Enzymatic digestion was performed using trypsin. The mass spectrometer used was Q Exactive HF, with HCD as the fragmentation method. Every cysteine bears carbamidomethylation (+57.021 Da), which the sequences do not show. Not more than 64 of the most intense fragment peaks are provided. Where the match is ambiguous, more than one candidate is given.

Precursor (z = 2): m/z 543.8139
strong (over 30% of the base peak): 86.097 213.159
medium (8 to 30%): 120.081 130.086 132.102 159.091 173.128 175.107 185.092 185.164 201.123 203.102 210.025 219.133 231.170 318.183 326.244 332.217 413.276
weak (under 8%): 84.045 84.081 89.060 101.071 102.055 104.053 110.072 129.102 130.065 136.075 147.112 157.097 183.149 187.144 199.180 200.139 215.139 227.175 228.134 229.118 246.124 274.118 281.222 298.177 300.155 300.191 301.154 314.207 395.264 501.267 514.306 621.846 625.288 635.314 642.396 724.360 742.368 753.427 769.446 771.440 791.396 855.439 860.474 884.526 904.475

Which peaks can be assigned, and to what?
84.045 [imm. E-H2O], 84.081 [imm. K-NH3], 86.097 [imm. L/I], 102.055 [imm. E], 132.102 [y1], 159.091 [imm. W], 175.107 [a2], 185.092 [b2-H2O], 203.102 [b2], 298.177 [b3-H2O], 318.183 [y2], 514.306 [y4], 642.396 [y5], 753.427 [y6-H2O], 769.446 [b7], 771.440 [y6], 884.526 [y7]

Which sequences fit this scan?
- TTIEKPVWL (99%)

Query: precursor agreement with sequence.
theoretical_mz=543.8133; error=+1.1 ppm.

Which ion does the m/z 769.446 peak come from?
The m/z 769.446 peak is b7, meaning the first 7 residues (TTIEKPV), charge 1+.

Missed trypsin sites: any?
None.